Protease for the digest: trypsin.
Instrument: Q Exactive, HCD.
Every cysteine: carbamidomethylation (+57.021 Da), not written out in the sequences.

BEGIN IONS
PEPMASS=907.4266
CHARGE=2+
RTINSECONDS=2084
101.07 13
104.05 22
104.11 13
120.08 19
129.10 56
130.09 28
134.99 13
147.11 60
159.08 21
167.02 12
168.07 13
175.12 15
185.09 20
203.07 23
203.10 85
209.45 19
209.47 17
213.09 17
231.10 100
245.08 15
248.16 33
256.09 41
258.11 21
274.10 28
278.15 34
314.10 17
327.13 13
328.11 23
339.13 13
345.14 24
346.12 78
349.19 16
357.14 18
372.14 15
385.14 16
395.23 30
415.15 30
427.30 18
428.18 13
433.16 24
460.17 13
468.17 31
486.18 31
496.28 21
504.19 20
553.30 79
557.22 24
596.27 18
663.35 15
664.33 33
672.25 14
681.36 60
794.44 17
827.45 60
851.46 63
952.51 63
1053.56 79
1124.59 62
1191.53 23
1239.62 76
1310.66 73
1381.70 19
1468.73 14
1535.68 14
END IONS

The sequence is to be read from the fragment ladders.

Precursor m/z 907.4266 at 2+ works out to 1812.839 Da neutral mass.

For the y series, read from the C-terminus and start from water plus a proton (19.018):
y1 147.11: +128.09 = K
y2 248.16: +101.05 = T
y3 395.23: +147.07 = F
y4 496.28: +101.05 = T
y5 553.30: +57.02 = G
y6 681.36: +128.06 = Q
y7 794.44: +113.08 = L/I
y8 851.46: +57.02 = G
y9 952.51: +101.05 = T
y10 1053.56: +101.05 = T
y11 1124.59: +71.03 = A
y12 1239.62: +115.03 = D
y13 1310.66: +71.04 = A
y14 1381.70: +71.04 = A
y15 1468.73: +87.03 = S
What is left from the last y ion to MH+: 345.12 = a gap of unknown composition

b series from the N-terminal end, starting value H+ (1.007):
b2 231.10: +230.09 = a gap (could be E + T, or M + V, in either order)
b3 346.12: +115.02 = D
b4 433.16: +87.04 = S
b5 504.19: +71.03 = A

That gives <230.09>DSAADATTGLQGTFTK; these steps do not settle the rest. Read L as L or I.

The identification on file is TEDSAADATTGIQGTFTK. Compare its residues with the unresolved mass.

TE weighs 230.090, for the gap of 230.09.
Peptide mass: 1812.838 Da (calculated).

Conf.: 0.99
Peak labels: {"101.07": "imm(Q)", "120.08": "imm(F)", "129.10": "y1-H2O", "130.09": "y1-NH3", "147.11": "y1", "159.08": "SA internal", "203.07": "DS internal", "203.10": "a2", "213.09": "b2-H2O", "231.10": "b2", "245.08": "ED internal", "248.16": "y2", "256.09": "DSA-H2O internal", "258.11": "AAD internal", "274.10": "DSA internal", "328.11": "b3-H2O", "345.14": "DSAA internal", "346.12": "b3", "395.23": "y3", "415.15": "b4-H2O", "433.16": "b4", "486.18": "b5-H2O", "496.28": "y4", "504.19": "b5", "553.30": "y5", "557.22": "b6-H2O", "663.35": "y6-H2O", "664.33": "y6-NH3", "672.25": "b7-H2O", "681.36": "y6", "794.44": "y7", "851.46": "y8", "952.51": "y9", "1053.56": "y10", "1124.59": "y11", "1239.62": "y12", "1310.66": "y13", "1381.70": "y14", "1468.73": "y15"}